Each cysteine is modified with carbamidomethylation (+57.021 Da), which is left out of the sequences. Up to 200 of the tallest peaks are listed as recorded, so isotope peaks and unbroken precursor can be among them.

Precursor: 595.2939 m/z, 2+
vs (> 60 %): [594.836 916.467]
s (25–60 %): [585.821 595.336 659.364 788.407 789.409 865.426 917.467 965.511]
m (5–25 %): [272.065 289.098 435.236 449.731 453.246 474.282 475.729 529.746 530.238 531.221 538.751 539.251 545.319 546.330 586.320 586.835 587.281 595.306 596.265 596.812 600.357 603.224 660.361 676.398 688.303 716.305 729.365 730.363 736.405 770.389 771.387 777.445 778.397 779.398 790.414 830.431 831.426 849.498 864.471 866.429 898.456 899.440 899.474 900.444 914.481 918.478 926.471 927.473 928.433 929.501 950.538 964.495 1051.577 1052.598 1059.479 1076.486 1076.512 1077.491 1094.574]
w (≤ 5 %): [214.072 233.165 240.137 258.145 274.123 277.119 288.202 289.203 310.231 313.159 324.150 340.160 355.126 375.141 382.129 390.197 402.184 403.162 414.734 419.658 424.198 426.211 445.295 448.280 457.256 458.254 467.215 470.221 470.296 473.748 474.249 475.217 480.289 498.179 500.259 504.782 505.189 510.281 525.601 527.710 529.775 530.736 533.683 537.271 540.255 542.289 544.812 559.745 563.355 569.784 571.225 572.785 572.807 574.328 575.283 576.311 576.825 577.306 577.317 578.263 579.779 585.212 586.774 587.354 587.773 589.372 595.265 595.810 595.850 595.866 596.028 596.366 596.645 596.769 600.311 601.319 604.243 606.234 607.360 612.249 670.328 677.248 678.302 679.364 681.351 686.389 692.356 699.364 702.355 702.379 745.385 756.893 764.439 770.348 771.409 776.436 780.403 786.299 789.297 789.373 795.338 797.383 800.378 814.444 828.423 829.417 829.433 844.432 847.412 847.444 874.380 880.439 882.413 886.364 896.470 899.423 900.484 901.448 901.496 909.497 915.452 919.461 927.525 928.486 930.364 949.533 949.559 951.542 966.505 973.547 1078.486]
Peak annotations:
* 288.202 = y_2 +LR
* 474.282 = y_3 +W
* 545.319 = y_4 +A
* 659.364 = y_5 +N
* 788.407 = y_6 +E
* 916.467 = y_7 +Q
* 1076.486 = y_8 +C
* 538.751 = y_8^2
* 274.123 = b_2 +LC
* 402.184 = b_3 +Q
* 531.221 = b_4 +E
* 716.305 = b_6 +NA
* 457.256 = y_3-NH3
* 770.389 = y_6-H2O
* 771.387 = y_6-NH3
* 898.456 = y_7-H2O
* 899.440 = y_7-NH3
* 449.731 = y_7-H2O^2
* 1059.479 = y_8-NH3
* 529.746 = y_8-H2O^2
* 530.238 = y_8-NH3^2
* 586.774 = parent-NH3^2
* 289.098 = int. CQ
* 530.736 = y_8-NH3^2+i
* 539.251 = y_8^2+i
* 660.361 = y_5+i
* 789.409 = y_6+i
* 790.414 = y_6+2i
* 900.444 = y_7-NH3+i
* 901.448 = y_7-NH3+2i
* 917.467 = y_7+i
* 918.478 = y_7+2i
* 1077.491 = y_8+i
* 1078.486 = y_8+2i
Ranked matches: {"LCQENAWLR": 0.99}
Mods: only the fixed ones
Molecular formula: C51H80N16O15S
Mass error: +1.9 ppm
Bonds covered: 7 of 8
Residues the ladder does not order: L8-R9

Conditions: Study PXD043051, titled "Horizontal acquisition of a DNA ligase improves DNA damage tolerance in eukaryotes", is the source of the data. Organism: Adineta vaga. Sample details: material: whole animal soluble protein extract. Peptides were produced with trypsin as the protease. The experiment used timsTOF Pro as its mass spectrometer.